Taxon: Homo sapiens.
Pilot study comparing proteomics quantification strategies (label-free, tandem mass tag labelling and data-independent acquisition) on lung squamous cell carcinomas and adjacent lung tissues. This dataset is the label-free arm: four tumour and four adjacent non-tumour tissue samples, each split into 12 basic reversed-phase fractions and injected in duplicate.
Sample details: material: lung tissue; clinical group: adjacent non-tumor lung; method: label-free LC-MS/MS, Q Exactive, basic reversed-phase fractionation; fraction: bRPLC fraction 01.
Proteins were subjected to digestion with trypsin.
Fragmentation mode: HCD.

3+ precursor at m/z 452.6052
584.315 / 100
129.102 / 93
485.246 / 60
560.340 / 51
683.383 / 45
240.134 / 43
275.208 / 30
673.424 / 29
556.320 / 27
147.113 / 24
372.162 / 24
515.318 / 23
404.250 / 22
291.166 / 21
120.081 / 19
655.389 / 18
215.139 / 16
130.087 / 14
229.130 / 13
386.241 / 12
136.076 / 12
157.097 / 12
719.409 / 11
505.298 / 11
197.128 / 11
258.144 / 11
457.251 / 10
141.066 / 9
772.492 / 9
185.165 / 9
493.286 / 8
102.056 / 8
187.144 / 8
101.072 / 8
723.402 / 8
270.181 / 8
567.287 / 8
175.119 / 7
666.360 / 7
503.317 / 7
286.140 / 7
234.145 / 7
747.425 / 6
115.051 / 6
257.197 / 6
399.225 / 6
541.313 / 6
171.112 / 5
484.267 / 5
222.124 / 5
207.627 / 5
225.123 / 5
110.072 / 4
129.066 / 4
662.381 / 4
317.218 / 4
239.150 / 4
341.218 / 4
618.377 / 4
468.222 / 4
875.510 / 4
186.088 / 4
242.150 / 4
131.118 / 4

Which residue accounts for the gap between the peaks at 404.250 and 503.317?
Measured gap 99.067 versus residue mass 99.068: a match to valine (V).

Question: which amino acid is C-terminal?
K, that is, lysine.

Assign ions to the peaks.
102.056 is E immonium, 129.102 is y1-H2O, 130.087 is y1-NH3, 147.113 is y1, 157.097 is GV internal, 171.112 is LG internal, 240.134 is EK-H2O internal, 257.197 is y2-H2O, 258.144 is EK internal, 270.181 is VLG internal, 275.208 is y2, 286.140 is GVE internal, 372.162 is b3, 386.241 is y3-H2O, 399.225 is LGVE internal, 404.250 is y3, 457.251 is a4, 468.222 is b4-NH3, 485.246 is b4, 503.317 is y4, 556.320 is a5, 560.340 is y5, 567.287 is b5-NH3, 584.315 is b5, 655.389 is a6, 666.360 is b6-NH3, 673.424 is y6, 683.383 is b6, 772.492 is y7

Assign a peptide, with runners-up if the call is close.
(+43.01)-GRDIVVLGVEKK, secure, 99%